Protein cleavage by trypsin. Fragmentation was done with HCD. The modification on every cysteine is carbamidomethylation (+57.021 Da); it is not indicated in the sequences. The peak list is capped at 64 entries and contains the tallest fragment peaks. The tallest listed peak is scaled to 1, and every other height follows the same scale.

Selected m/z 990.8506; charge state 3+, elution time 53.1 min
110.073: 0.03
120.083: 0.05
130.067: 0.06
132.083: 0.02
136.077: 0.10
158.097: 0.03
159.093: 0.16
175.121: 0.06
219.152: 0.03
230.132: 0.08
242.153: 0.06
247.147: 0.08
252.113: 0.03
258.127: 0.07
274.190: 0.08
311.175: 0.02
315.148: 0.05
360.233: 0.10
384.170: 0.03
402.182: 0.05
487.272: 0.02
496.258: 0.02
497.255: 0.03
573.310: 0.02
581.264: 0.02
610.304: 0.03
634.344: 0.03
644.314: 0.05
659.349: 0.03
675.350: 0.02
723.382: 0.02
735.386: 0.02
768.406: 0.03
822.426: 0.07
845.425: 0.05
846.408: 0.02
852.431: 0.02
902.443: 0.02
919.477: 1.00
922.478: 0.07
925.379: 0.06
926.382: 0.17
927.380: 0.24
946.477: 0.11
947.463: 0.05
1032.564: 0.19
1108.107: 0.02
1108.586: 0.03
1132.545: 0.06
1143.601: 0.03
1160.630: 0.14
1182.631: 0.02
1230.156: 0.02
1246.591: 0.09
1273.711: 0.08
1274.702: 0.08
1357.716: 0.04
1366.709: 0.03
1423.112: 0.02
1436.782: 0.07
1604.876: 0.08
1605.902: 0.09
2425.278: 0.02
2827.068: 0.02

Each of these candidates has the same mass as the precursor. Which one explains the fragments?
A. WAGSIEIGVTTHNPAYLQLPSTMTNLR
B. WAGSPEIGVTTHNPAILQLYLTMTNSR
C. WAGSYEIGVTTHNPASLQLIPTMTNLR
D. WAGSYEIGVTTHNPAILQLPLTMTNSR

Which one? A, WAGSIEIGVTTHNPAYLQLPSTMTNLR. Series b and y, matched ions: 14 for A, 5 for B, 6 for C and 9 for D.

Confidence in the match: very strong
Interpreted peaks:
110.07 → imm(H)
136.08 → imm(Y)
158.10 → y1-NH3
159.09 → imm(W)
175.12 → y1
230.13 → a2
242.15 → internal LQ
252.11 → internal HN
258.13 → b2
315.15 → b3
384.17 → b4-H2O
402.18 → b4
497.26 → b5-H2O
573.31 → internal PAYLQ
634.34 → y5
644.31 → b6
735.39 → y6
822.43 → y7
902.44 → y8-NH3
919.48 → y8
1032.56 → y9
1143.60 → y10-NH3
1160.63 → y10
1273.71 → y11
1366.71 → b13
1436.78 → y12
1604.88 → y14